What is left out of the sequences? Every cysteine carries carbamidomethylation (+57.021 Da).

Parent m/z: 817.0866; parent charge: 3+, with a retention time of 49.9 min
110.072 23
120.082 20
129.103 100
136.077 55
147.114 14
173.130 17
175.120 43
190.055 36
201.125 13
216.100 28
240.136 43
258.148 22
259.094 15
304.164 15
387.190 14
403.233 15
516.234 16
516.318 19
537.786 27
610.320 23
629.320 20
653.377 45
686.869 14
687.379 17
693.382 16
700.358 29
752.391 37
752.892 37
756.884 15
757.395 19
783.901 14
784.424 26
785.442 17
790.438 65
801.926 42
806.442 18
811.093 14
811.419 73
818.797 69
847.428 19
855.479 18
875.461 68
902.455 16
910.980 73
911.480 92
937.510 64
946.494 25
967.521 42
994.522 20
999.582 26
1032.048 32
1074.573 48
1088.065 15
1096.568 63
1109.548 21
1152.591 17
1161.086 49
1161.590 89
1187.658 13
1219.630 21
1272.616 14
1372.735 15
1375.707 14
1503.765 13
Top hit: KEEELAFVMANLHFHHLVER
Assignment confidence: 0.99
Mods: none
Monoisotopic mass: 2448.2372 Da
Precursor error: +0.3 ppm
Bonds covered: 18 of 19
Protein: F-box only protein 15 (FBXO15, Q8NCQ5)
Observed mass: 2448.238 Da
Stretches of unproven order: A10-N11
What each peak is: 110.072 -> imm H, 120.082 -> imm F, 175.120 -> y1, 240.136 -> b2-H2O, 258.148 -> b2, 259.094 -> int(EE), 304.164 -> y2, 387.190 -> b3, 403.233 -> y3, 516.234 -> b4, 516.318 -> y4, 537.786 -> y8^2, 629.320 -> b5, 653.377 -> y5, 686.869 -> y11^2, 700.358 -> b6, 752.391 -> y12^2, 752.892 -> y12^2+i, 756.884 -> b13^2, 790.438 -> y6, 801.926 -> y13^2, 811.093 -> precursor-H2O^3, 811.419 -> precursor-NH3^3, 847.428 -> b7, 875.461 -> y14^2, 910.980 -> y15^2, 911.480 -> y15^2+i, 937.510 -> y7, 946.494 -> b8, 967.521 -> y16^2, 1032.048 -> y17^2, 1074.573 -> y8, 1096.568 -> y18^2, 1161.086 -> y19^2, 1161.590 -> y19^2+i, 1187.658 -> y9, 1372.735 -> y11, 1375.707 -> b12, 1503.765 -> y12

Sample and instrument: Species sampled: Homo sapiens. Protease: trypsin. Ions fragmented via HCD.